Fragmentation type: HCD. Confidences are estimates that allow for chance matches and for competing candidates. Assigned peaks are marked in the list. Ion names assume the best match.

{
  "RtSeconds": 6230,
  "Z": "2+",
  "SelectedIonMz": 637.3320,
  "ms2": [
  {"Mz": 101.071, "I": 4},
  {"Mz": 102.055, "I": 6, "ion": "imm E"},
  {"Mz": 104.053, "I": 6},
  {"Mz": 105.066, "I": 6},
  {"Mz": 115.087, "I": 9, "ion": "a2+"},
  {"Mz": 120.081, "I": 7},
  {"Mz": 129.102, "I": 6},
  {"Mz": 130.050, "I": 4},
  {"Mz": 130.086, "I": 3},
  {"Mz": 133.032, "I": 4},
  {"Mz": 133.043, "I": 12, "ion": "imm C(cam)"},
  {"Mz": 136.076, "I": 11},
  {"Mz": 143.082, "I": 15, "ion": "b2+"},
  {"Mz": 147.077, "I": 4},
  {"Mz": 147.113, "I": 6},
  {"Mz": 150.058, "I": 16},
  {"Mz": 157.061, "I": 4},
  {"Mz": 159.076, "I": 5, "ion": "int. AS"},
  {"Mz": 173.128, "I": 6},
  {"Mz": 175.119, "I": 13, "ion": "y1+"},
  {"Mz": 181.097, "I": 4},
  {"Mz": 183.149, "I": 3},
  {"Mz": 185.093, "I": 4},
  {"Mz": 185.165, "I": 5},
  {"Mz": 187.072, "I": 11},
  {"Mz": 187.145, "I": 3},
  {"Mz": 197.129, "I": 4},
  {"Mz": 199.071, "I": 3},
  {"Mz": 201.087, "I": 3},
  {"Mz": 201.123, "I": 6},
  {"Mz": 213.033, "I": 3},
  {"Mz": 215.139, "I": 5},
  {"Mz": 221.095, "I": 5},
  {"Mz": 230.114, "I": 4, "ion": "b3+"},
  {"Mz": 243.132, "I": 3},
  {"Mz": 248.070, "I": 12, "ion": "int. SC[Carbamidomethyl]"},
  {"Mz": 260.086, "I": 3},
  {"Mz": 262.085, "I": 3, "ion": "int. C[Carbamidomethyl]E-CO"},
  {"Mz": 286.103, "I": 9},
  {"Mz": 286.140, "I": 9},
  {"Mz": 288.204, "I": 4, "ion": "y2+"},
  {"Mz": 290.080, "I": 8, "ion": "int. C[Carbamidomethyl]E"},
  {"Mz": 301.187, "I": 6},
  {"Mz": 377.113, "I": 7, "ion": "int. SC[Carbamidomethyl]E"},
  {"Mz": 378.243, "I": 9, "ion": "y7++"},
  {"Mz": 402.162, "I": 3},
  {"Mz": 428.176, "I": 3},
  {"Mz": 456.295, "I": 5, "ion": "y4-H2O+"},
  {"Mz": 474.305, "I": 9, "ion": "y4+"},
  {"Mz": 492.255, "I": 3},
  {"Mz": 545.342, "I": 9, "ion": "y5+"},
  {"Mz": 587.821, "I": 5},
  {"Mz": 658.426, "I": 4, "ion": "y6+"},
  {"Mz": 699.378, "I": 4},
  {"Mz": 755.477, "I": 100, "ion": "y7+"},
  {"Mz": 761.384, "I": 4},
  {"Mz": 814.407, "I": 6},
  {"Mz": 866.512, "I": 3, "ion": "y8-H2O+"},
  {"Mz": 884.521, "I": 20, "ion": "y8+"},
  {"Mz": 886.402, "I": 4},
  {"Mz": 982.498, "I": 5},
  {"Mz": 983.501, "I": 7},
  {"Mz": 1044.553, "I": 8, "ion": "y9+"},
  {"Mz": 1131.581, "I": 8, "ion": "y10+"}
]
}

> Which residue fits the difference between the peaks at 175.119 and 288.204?
Peak-to-peak difference 113.085; matches leucine or isoleucine (L/I), residue mass 113.084.

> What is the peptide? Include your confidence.
1. AASC[Carbamidomethyl]EPLASVLR (confidence 0.99)

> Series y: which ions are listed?
y1, y2, y4, y5, y6, y7, y8, y9 and y10.